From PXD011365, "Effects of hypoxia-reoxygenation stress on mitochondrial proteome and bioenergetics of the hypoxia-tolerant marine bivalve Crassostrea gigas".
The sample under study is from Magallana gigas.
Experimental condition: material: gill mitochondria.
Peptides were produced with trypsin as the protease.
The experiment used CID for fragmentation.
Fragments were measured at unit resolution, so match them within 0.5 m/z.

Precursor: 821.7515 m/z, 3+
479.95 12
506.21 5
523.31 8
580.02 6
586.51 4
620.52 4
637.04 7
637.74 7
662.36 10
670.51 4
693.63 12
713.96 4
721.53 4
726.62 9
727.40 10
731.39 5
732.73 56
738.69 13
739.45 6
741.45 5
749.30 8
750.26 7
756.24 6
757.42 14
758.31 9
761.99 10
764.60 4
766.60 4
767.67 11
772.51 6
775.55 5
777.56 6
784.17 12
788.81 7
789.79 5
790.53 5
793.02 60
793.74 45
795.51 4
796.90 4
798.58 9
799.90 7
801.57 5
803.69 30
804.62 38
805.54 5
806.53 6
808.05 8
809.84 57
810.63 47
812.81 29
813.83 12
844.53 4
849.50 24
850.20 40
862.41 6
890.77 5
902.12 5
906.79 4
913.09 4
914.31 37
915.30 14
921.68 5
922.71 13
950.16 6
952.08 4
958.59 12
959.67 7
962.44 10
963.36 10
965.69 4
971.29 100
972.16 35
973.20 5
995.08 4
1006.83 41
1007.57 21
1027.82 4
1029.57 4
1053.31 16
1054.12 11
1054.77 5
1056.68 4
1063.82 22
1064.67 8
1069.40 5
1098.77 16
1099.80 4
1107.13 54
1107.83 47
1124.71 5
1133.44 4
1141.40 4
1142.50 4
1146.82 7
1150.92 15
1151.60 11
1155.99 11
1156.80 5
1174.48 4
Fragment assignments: y8 at 958.59, y8²⁺ at 479.95, y12²⁺ at 693.63, y13²⁺ +Q at 757.42, y14²⁺ +A at 793.02, y15²⁺ +I at 849.50, y16²⁺ +E at 914.31, y17²⁺ +N at 971.29, y18²⁺ +A at 1006.83, y19²⁺ +N at 1063.82, y20²⁺ +S at 1107.13, y20³⁺ at 738.69, y21²⁺ +S at 1150.92, y21³⁺ at 767.67, b5 at 523.31, y8 isotope at 959.67
Top hit: YSSNANEIAQLNSLPMKNDVVR, 0.99
Modified residues: none | Precursor error: +4.2 ppm | Share of listed intensity explained: 32% | Bonds covered: 11 of 21 | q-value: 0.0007 | Protein match: Collagen alpha-3(VI) chain (CGI_10003195, K1PZ82) | Protein positions: 285-306 | Species: Magallana gigas | Observed mass: 2462.233 Da